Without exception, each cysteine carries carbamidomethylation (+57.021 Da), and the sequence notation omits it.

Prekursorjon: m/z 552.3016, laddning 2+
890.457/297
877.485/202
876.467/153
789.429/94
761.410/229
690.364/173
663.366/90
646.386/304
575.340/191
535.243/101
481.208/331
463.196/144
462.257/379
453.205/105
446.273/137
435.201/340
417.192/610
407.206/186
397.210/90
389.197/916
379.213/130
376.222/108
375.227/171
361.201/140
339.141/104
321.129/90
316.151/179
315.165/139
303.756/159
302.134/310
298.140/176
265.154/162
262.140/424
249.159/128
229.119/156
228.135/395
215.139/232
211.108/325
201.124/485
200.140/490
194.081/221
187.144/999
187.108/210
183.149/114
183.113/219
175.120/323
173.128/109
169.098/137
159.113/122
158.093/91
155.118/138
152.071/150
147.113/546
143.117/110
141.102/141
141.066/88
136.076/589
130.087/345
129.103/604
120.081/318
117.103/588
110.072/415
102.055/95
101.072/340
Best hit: VQSVDLSLDK [99%]
Mods: none | Calculated monoisotopic mass: 1102.5870 Da | Mass error: +1.5 ppm | Backbone bonds with an ion: 8 of 9 | Precursor neutral mass: 1102.589 Da | Order taken from the database: V1-Q2
Matched peaks:
890.457/297 ?
877.485/202 ?
876.467/153 y8
789.429/94 y7
761.410/229 ?
690.364/173 y6
663.366/90 ?
646.386/304 ?
575.340/191 y5
535.243/101 ?
481.208/331 ?
463.196/144 ?
462.257/379 y4
453.205/105 ?
446.273/137 ?
435.201/340 ?
417.192/610 ?
407.206/186 ?
397.210/90 b4-NH3
389.197/916 ?
379.213/130 ?
376.222/108 ?
375.227/171 y3
361.201/140 ?
339.141/104 ?
321.129/90 ?
316.151/179 internal DLS
315.165/139 b3
303.756/159 ?
302.134/310 internal SVD
298.140/176 b3-NH3
265.154/162 ?
262.140/424 y2
249.159/128 ?
229.119/156 ?
228.135/395 b2
215.139/232 ?
211.108/325 b2-NH3
201.124/485 ?
200.140/490 a2
194.081/221 ?
187.144/999 ?
187.108/210 ?
183.149/114 ?
183.113/219 ?
175.120/323 ?
173.128/109 ?
169.098/137 ?
159.113/122 ?
158.093/91 ?
155.118/138 ?
152.071/150 ?
147.113/546 y1
143.117/110 ?
141.102/141 ?
141.066/88 ?
136.076/589 ?
130.087/345 y1-NH3
129.103/604 y1-H2O
120.081/318 ?
117.103/588 ?
110.072/415 ?
102.055/95 ?
101.072/340 immonium Q

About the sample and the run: The biological material was derived from Drosophila melanogaster. Conditions of this sample: extract: affinity pull-down. The sample was digested using trypsin. MS/MS on Q Exactive, fragmentation by HCD.